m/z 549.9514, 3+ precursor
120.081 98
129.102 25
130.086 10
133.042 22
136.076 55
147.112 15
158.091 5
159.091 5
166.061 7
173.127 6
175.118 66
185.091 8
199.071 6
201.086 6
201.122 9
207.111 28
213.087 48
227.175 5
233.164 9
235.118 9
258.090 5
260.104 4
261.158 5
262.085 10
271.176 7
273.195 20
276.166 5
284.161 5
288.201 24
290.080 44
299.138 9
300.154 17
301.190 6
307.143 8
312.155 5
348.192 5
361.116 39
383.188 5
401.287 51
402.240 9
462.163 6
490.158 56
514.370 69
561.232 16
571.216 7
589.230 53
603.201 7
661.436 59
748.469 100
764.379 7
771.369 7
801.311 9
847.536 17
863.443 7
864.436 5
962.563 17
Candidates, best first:
#1 C[Carbamidomethyl]EAEVPDVSFLLLR 0.99
Modifications: carbamidomethylation on C1; Calculated monoisotopic mass: 1646.8338 Da; Precursor error: -0.9 ppm; Share of listed intensity explained: 76%; Bonds covered: 12 of 13; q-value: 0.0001; Precursor neutral mass: 1646.832 Da
Labelled peaks: F immonium at 120.081 | a1 at 133.042 | y1-NH3 at 158.091 | y1 at 175.118 | internal PD-CO at 185.091 | internal EA at 201.086 | internal PD at 213.087 | internal LL at 227.175 | internal FL-CO at 233.164 | internal FL at 261.158 | a2 at 262.085 | y2-NH3 at 271.176 | y2 at 288.201 | b2 at 290.080 | internal AEV at 300.154 | internal VPD at 312.155 | internal SFL at 348.192 | b3 at 361.116 | y3 at 401.287 | a4 at 462.163 | b4 at 490.158 | y4 at 514.370 | a5 at 561.232 | b5-H2O at 571.216 | b5 at 589.230 | y5 at 661.436 | y6 at 748.469 | b7 at 801.311 | y7 at 847.536 | y8 at 962.563

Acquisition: The protease used was trypsin.